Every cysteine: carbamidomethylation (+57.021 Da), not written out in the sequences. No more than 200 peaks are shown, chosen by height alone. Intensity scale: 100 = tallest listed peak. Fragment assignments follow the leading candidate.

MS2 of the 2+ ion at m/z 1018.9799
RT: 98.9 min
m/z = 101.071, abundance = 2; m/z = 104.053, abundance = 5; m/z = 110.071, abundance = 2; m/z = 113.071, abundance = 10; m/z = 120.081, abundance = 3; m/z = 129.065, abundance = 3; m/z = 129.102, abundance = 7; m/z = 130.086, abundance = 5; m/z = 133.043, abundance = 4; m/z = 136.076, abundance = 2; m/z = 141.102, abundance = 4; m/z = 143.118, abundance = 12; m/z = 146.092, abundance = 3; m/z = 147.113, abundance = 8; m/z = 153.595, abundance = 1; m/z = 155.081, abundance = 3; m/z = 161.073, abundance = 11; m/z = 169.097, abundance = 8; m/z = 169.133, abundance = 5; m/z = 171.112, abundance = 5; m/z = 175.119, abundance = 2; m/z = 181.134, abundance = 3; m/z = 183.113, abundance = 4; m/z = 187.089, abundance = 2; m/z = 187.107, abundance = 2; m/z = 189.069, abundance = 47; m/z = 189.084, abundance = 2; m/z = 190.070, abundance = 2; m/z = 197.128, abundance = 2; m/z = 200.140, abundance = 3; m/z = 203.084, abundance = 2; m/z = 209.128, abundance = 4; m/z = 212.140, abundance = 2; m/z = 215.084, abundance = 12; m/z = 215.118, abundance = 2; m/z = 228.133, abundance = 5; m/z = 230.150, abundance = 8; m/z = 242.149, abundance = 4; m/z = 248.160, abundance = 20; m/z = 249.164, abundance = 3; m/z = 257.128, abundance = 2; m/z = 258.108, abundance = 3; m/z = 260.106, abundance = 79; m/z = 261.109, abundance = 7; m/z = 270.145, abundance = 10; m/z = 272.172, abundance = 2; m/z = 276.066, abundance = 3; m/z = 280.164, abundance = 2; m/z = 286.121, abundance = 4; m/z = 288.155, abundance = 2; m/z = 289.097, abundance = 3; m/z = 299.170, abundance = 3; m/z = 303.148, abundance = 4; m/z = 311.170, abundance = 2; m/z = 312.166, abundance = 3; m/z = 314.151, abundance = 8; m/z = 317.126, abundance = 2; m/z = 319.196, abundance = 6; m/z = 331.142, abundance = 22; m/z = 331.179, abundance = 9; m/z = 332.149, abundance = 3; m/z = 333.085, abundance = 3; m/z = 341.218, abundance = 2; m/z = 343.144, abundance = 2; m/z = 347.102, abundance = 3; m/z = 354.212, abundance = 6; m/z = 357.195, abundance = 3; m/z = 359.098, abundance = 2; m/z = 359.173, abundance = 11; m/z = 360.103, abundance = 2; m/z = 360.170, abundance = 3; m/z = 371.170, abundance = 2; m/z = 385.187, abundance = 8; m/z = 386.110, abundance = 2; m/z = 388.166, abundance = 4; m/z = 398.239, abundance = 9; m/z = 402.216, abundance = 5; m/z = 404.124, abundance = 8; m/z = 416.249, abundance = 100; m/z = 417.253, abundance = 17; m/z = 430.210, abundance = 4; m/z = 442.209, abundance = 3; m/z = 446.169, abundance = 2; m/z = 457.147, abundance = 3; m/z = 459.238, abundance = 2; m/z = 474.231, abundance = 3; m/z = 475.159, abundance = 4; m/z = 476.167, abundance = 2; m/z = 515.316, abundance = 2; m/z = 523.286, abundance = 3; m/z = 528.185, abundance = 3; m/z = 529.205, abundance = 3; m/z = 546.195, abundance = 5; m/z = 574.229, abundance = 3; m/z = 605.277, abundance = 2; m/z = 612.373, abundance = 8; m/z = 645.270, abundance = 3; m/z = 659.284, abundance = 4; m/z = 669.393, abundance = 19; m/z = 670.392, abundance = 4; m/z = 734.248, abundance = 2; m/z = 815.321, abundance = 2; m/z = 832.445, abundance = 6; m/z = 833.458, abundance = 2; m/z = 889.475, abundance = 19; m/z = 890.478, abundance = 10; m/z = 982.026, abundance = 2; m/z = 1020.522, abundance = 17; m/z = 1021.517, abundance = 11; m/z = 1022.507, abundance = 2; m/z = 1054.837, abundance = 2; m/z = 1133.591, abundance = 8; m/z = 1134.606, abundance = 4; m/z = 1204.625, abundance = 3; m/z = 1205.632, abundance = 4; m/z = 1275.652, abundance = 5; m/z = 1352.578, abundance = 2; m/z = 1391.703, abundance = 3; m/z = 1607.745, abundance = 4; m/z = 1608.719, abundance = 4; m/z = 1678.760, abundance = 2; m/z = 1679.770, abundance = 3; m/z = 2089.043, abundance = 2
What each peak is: 101.07 is internal AG-CO | 104.05 is imm(M) | 129.07 is internal AG | 129.10 is y1-H2O | 130.09 is y1-NH3 | 133.04 is imm(C(cam)) | 136.08 is imm(Y) | 141.10 is internal PA-CO | 143.12 is internal AV-CO | 147.11 is y1 | 155.08 is internal GP | 161.07 is a2 | 169.10 is internal PA | 169.13 is internal PV-CO | 171.11 is internal AV | 189.07 is b2 | 190.07 is b2 13C | 197.13 is internal PV | 203.08 is internal MA | 228.13 is internal VAG | 230.15 is y2-H2O | 242.15 is internal AVA | 248.16 is y2 | 249.16 is y2 13C | 258.11 is internal DAA | 260.11 is b3 | 261.11 is b3 13C | 270.15 is internal PAT | 276.07 is internal CD | 289.10 is internal AGC | 299.17 is internal AVAG | 319.20 is y3 | 331.18 is a4 | 333.09 is internal GCD | 347.10 is internal CDA | 359.17 is b4 | 388.17 is internal VAGC | 398.24 is y4-H2O | 402.22 is a5 | 404.12 is internal AGCD | 416.25 is y4 | 417.25 is y4 13C | 430.21 is b5 | 515.32 is y5 | 612.37 is y6 | 669.39 is y7 | 670.39 is y7 13C | 815.32 is b9-H2O | 832.45 is y8 | 889.48 is y9 | 890.48 is y9 13C | 1133.59 is y11 | 1204.63 is y12 | 1205.63 is y12 13C | 1275.65 is y13 | 1607.75 is y16 | 1678.76 is y17 | 1679.77 is y17 13C
Candidate: GMAVAGCDAAIMGYGPVPATK (confident, 99%)
Modifications: only the fixed ones | Molecular formula: C87H141N23O27S3 | Theoretical neutral mass: 2035.9529 Da | Precursor mass error: -3.8 ppm | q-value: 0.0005 | Neutral mass: 2035.945 Da

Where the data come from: Proteolytic enzyme: trypsin. These are HCD spectra acquired on Q Exactive.